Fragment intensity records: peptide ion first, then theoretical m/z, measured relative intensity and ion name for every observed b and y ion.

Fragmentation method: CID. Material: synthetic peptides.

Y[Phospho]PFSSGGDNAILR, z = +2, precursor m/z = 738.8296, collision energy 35
288.2030 11 y2
341.0897 21 b2
351.2007 2 y6++
401.2871 8 y3
451.7382 3 y9++
472.3242 6 y4
488.1581 18 b3
495.2542 2 y10++
568.7884 19 y11++
575.1901 16 b4
586.3671 32 y5
617.3148 25 y12++
662.2222 5 b5
701.3940 14 y6
719.2437 7 b6
758.4155 13 y7
776.2651 2 b7
815.4370 38 y8
891.2921 22 b8
902.4690 76 y9
989.5010 100 y10
1005.3350 4 b9
1076.3721 12 b10
1136.5695 20 y11
1189.4562 11 b11
1233.6222 1 y12
1302.5402 11 b12

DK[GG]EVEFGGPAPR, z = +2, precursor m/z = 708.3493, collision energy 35
272.1717 40 y2
343.2088 5 y3
358.1721 30 b2
415.7114 1 y8++
431.7007 1 b6++
440.2616 31 y4
487.2147 51 b3
488.7222 32 b8++
497.2831 41 y5
529.7669 5 y10++
537.2485 2 b9++
554.3045 100 y6
586.2831 94 b4
621.2935 4 b11++
650.8359 82 y11++
701.3729 87 y7
715.3257 5 b5
830.4155 80 y8
862.3941 30 b6
919.4156 12 b7
929.4839 48 y9
976.4371 9 b8
1058.5265 34 y10
1073.4899 1 b9
1144.5270 10 b10

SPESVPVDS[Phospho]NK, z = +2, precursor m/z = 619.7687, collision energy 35
185.0921 1 b2
261.1557 1 y2
314.1347 9 b3
321.6284 2 y5++
370.1548 3 y6++
401.1667 6 b4
419.6890 2 y7++
428.1541 5 y3
463.2050 1 y8++
500.2351 28 b5
527.7263 7 y9++
543.1810 4 y4
576.2526 11 y10++
597.2878 20 b6
642.2495 10 y5
696.3563 3 b7
739.3022 100 y6
811.3832 2 b8
838.3706 9 y7
925.4026 12 y8
1054.4452 3 y9
1092.4246 1 b10

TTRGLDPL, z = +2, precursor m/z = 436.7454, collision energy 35
203.1026 2 b2
229.1547 78 y2
322.6718 2 b6++
344.1816 17 y3
359.2037 4 b3
371.1981 20 b7++
514.2871 1 y5
529.3093 19 b5
644.3362 100 b6
670.3882 5 y6
741.3890 5 b7